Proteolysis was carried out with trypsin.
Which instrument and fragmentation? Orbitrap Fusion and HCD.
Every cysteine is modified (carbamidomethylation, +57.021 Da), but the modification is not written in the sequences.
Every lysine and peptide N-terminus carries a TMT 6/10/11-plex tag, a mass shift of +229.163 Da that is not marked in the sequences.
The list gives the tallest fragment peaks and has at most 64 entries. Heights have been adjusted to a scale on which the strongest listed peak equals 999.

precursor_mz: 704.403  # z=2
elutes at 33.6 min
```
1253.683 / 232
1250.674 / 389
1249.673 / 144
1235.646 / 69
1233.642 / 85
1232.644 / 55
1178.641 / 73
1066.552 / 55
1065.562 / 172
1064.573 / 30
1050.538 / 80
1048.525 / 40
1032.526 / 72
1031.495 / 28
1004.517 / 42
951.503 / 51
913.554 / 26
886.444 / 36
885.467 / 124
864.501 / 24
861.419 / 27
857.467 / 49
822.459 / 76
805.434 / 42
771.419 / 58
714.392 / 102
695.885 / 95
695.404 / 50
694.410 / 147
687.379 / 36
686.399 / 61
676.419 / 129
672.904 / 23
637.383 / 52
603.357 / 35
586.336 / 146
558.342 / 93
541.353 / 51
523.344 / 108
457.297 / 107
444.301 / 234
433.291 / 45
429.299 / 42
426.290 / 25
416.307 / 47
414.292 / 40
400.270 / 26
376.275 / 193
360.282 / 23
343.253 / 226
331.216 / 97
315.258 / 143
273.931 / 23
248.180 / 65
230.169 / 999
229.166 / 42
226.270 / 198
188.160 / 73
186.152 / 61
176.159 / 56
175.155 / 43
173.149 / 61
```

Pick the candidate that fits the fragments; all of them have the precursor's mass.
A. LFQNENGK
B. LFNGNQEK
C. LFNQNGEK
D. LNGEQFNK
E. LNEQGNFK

Answer: E, LNEQGNFK.

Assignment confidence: 99%
Annotated peaks:
376.275,y1 +K
523.344,y2 +F
637.383,y3 +N
694.410,y4 +G
822.459,y5 +Q
951.503,y6 +E
1065.562,y7 +N
343.253,b1 +L
457.297,b2 +N
586.336,b3 +E
714.392,b4 +Q
771.419,b5 +G
885.467,b6 +N
1032.526,b7 +F
805.434,y5-17
1048.525,y7-17
315.258,a1
429.299,a2
558.342,a3
686.399,a4
857.467,a6
695.404,precursor-18^2
695.885,precursor-17^2
230.169,intact tag